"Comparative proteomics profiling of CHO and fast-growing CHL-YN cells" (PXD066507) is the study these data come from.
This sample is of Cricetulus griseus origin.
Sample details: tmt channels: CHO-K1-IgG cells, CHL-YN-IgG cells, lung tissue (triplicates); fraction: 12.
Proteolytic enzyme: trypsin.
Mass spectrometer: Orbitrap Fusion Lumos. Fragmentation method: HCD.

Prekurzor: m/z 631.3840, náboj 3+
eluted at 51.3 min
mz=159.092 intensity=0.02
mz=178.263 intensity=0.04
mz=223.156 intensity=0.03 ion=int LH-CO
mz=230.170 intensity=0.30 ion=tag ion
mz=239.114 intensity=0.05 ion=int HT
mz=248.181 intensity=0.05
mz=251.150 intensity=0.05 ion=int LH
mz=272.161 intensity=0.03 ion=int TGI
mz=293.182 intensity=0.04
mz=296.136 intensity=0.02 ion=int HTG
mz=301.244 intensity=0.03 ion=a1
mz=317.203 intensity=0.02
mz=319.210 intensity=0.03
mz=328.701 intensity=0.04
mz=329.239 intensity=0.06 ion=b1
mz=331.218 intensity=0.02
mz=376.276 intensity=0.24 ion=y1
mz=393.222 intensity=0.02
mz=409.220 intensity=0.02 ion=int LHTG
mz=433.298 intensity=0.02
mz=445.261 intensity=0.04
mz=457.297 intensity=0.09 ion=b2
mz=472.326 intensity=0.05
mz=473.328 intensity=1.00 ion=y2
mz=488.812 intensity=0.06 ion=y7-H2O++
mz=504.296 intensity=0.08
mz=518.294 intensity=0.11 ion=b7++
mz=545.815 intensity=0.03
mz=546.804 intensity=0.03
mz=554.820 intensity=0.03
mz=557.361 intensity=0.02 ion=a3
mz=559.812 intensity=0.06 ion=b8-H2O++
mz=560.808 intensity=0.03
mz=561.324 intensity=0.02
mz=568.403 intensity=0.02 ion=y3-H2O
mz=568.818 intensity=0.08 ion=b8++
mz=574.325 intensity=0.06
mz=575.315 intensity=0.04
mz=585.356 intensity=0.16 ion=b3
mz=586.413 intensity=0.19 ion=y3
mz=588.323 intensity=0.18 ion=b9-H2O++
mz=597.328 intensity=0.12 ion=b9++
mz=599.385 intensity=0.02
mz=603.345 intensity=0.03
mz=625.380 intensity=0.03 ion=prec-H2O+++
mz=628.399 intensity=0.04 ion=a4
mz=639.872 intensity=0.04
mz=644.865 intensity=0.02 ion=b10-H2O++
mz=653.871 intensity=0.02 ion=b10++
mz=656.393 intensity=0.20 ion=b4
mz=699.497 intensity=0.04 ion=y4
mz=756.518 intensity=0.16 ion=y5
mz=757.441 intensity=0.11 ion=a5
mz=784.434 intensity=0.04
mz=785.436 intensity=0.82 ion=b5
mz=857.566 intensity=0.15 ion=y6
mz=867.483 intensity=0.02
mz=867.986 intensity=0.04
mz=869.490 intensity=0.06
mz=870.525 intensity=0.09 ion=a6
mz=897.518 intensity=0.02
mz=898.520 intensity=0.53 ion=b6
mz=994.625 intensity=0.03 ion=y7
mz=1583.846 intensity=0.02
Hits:
#1 [TMT6plex]-VQQAELHTGILPK[TMT6plex] (0.99)
Chemical formula: C80[13C]8H148N20[15N]2O23; Theoretical neutral mass: 1891.1297 Da; Mass error: +0.3 ppm; Intensity explained: 84%; Bonds covered: 12 of 12; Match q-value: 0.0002; Neutral mass: 1891.130 Da; Residues the ladder does not order: none